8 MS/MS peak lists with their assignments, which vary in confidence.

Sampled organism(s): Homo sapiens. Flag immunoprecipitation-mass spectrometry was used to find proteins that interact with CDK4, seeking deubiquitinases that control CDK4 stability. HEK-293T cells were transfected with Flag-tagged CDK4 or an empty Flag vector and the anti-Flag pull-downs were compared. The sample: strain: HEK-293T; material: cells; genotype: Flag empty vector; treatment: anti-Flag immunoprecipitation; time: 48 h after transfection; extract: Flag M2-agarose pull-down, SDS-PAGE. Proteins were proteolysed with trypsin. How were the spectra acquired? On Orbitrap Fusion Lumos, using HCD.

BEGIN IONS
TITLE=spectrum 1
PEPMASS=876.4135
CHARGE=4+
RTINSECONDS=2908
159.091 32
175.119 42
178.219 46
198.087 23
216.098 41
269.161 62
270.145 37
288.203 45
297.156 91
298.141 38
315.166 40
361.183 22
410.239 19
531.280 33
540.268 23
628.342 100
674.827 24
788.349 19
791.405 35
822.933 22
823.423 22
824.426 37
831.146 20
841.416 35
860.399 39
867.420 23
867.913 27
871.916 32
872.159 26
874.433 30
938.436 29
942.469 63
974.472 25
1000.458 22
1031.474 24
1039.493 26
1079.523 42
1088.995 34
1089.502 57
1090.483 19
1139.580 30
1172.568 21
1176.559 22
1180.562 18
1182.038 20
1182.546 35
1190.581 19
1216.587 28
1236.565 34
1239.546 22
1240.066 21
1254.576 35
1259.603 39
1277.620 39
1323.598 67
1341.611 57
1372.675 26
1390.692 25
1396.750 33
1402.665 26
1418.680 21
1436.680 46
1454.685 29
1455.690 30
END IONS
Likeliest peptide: [+43.0058]-YPIEHGIVTNWDDM[+15.9949]EKIWHHTFYNELR
Certainty: very low
Ion assignments:
159.091 imm. W
175.119 y1
288.203 y2
297.156 int(VTN-H2O)
315.166 int(VTN)
540.268 y8^2
841.416 y6
871.916 precursor-H2O^4
872.159 precursor-NH3^4
942.469 y7
1079.523 y8
1216.587 y9
1402.665 y10

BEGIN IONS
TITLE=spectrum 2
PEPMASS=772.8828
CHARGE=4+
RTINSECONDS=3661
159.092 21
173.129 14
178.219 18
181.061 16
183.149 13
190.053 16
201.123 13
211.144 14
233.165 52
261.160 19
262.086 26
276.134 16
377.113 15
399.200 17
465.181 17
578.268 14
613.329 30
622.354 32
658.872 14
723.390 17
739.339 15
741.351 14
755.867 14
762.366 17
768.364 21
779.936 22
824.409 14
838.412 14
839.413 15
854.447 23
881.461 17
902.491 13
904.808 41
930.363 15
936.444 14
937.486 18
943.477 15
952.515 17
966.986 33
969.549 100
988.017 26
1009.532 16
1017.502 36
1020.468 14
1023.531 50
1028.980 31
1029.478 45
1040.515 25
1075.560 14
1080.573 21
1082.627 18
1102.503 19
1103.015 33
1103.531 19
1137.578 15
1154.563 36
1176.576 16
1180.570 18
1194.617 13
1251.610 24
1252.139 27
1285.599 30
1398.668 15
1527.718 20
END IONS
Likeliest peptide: NM[+15.9949]DPLNDNIATLLHQSSD[+57.0215]KFVSELWK
Certainty: very low
Runners-up: NM[+15.9949]DPLNDNIATLLH[+57.0215]QSSDKFVSELWK, very low; NM[+15.9949]DPLNDNIATLLHQSSDKFVSE[+57.0215]LWK, very low
Ion assignments (top candidate):
159.092 imm. W
262.086 b2
377.113 b3
755.867 y12^2
768.364 precursor-H2O^4
824.409 y13^2
904.808 y23^3
930.363 b8
937.486 y15^2
988.017 y16^2
1023.531 y17^2
1194.617 y20^2
1251.610 y21^2

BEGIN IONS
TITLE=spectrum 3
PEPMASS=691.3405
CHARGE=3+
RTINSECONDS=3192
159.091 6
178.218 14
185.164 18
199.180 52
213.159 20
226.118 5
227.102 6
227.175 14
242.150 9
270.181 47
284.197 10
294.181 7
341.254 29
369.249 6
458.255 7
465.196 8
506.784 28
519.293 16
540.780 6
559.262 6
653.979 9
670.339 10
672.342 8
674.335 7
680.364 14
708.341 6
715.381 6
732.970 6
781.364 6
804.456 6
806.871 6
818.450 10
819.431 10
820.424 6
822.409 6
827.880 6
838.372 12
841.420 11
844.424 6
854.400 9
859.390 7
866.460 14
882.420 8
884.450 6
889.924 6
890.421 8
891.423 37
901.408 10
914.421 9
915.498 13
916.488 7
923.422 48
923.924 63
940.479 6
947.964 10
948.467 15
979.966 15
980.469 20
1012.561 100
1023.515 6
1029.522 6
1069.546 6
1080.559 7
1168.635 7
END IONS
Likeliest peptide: IIGLDQVAGM[+15.9949]SETALPGAFK and a calcium ion in place of two protons (+37.947 Da), position not fixed by the fragments
Certainty: low
Ion assignments:
199.180 a2
226.118 int(PGA)
227.175 b2
284.197 b3
294.181 y2
458.255 y9-H2O^2
519.293 y5
804.456 y8
838.372 y16^2
891.423 y18-CH4SO^2
914.421 y18-H2O^2
915.498 y9-H2O
923.422 y18^2
923.924 y18^2+i
947.964 y19-CH4SO^2
948.467 y19-CH4SO^2+i
979.966 y19^2
980.469 y19^2+i

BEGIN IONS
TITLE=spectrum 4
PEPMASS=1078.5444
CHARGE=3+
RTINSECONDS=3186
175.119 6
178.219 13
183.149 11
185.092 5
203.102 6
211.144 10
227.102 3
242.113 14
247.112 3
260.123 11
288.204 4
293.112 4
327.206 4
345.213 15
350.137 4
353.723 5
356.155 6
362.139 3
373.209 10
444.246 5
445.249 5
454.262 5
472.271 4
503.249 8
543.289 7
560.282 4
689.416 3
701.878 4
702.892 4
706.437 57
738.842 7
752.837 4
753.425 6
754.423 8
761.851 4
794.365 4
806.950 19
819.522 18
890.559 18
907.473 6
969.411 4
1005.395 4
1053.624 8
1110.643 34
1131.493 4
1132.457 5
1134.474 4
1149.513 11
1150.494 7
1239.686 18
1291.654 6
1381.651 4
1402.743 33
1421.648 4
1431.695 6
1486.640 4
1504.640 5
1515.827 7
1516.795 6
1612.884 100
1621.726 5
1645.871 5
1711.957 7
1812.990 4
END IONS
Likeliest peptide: TTGIVM[+15.9949]DSGDGVTHIVPIYEGYALPHAILR with a sodium ion in place of a proton (+21.982 Da) (unlocalised)
Certainty: high
Ion assignments:
175.119 y1
183.149 int(PI-CO)
185.092 b2-H2O
203.102 b2
211.144 int(PI)
242.113 b3-H2O
247.112 int(VM[+15.9949])
260.123 b3
288.204 y2
293.112 int(YE)
345.213 y6-NH3^2
350.137 int(YEG)
353.723 y6^2
373.209 b4
445.249 int(YALP)
454.262 b5-H2O
472.271 b5
503.249 int(PIYE)
689.416 y6-NH3
701.878 y12^2
706.437 y6
752.837 b15-H2O^2
761.851 b15^2
806.950 y14^2
819.522 y7
890.559 y8
1053.624 y9
1110.643 y10
1239.686 y11
1381.651 b26^2
1402.743 y12
1515.827 y13
1612.884 y14
1711.957 y15

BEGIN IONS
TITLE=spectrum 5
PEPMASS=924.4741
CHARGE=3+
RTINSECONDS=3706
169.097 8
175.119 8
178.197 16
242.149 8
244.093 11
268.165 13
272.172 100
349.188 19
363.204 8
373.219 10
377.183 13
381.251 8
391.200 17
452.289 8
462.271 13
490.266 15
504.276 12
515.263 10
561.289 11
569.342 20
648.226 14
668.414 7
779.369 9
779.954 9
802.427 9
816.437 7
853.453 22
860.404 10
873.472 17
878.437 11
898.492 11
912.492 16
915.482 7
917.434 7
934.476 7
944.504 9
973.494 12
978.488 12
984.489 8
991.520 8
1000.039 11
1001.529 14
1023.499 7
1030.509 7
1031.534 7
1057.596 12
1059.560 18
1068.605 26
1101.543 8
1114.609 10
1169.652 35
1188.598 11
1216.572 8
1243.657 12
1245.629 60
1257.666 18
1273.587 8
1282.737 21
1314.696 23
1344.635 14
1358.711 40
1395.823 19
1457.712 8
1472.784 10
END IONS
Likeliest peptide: KLDGETTDLQDQIAELQAQID[+57.0215]ELK
Certainty: low
Runners-up: KLDGETTDLQDQIAELQAQIDE[+57.0215]LK, very low
Ion assignments (top candidate):
561.289 y4
802.427 y6
860.404 b8
873.472 y7
973.494 b9
984.489 y8-NH3
1001.529 y8
1101.543 b10
1114.609 y9
1216.572 b11
1243.657 y10
1314.696 y11
1344.635 b12
1457.712 b13

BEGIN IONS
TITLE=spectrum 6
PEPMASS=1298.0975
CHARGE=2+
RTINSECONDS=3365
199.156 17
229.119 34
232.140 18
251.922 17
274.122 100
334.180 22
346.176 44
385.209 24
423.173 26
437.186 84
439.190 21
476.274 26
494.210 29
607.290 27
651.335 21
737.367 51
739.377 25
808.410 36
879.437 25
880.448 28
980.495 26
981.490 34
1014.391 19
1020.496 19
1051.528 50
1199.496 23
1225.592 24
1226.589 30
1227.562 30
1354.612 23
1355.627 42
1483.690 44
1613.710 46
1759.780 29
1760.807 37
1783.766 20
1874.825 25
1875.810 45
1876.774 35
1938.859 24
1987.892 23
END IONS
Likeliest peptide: LC[+57.0215]YVALDFEQ[+0.9840]EM[+15.9949]ATVASSSSLEK
Certainty: low
Runners-up: LC[+57.0215]YVALDFEQEM[+15.9949]ATVASSSSLEK picked at isotope +1, very low
Ion assignments (top candidate):
274.122 b2
437.186 b3
476.274 y4
607.290 b5
737.367 y7
808.410 y8
1226.589 y12
1355.627 y13
1613.710 y15
1760.807 y16
1875.810 y17

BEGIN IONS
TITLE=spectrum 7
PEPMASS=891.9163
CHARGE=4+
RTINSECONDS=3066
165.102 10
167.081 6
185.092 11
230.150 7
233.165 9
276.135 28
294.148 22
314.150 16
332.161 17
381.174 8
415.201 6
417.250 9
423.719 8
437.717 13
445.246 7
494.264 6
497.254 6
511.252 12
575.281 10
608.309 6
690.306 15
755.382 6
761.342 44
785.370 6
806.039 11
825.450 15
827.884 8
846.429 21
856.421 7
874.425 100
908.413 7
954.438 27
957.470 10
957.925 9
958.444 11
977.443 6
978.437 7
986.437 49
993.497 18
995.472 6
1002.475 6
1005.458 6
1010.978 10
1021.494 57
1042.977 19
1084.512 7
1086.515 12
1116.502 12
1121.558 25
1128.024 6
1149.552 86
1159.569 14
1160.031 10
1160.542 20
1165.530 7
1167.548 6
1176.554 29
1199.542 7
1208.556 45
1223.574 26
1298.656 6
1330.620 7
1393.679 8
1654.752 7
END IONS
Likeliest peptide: FRC[+57.0215]PEALFQPSFLGMESC[+71.0371]GIHETTFNSIM[+15.9949]K
Certainty: moderate
Ion assignments:
167.081 int(PS-H2O)
185.092 int(PS)
230.150 y2-CH4SO
276.135 int(FQ)
294.148 y2
314.150 int(PSF-H2O)
332.161 int(PSF)
381.174 b6^2
437.717 b7^2
445.246 int(PSFL)
494.264 y4
511.252 b8^2
575.281 b9^2
608.309 y5
690.306 b5
755.382 y6
761.342 b6
806.039 y21^3
827.884 y14^2
846.429 a7
856.421 y7
874.425 b7
954.438 y17-CH4SO^2
957.470 y8
957.925 y16^2
986.437 y17^2
993.497 a8
1010.978 y18-CH4SO^2
1021.494 b8
1042.977 y18^2
1084.512 y19-CH4SO^2
1086.515 y9
1116.502 y19^2
1121.558 a9
1128.024 y20-CH4SO^2
1149.552 b9
1159.569 y10-CH4SO
1160.031 y20^2
1160.542 y20^2+i
1176.554 y21-CH4SO^2
1199.542 y21-H2O^2
1208.556 y21^2
1223.574 y10
1393.679 y12
1654.752 y14

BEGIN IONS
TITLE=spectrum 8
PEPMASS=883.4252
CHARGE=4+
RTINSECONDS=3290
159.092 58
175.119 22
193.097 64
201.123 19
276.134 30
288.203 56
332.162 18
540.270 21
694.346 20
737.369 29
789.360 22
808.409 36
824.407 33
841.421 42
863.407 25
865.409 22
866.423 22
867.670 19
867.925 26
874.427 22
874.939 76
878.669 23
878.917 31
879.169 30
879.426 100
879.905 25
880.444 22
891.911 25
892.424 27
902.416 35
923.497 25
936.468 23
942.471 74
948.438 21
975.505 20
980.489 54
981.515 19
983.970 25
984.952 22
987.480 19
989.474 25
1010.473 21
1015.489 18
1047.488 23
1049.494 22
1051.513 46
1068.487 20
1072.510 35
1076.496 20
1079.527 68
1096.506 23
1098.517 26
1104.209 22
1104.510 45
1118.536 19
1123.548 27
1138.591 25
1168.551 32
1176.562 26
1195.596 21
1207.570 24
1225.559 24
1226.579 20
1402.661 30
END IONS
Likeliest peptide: [+57.0215]-YPIEHGIITNWDDM[+15.9949]EKIWHHTFYNELR
Certainty: very low
Runners-up: YPIEHGIITNWD[+57.0215]DM[+15.9949]EKIWHHTFYNELR, very low; YPIEHGIITNWDD[+57.0215]M[+15.9949]EKIWHHTFYNELR, very low; YPIEHGIITNWDDM[+15.9949]E[+57.0215]KIWHHTFYNELR, very low
Ion assignments (top candidate):
159.092 imm. W
175.119 y1
193.097 a1
288.203 y2
540.270 y8^2
694.346 y5
824.407 y6-NH3
841.421 y6
878.917 precursor-H2O^4
879.169 precursor-NH3^4
879.426 precursor-NH3^4+i
879.905 b14^2
942.471 y7
1079.527 y8
1104.209 y26^3
1168.551 y17^2
1195.596 b10
1225.559 y18^2
1226.579 b19^2
1402.661 y10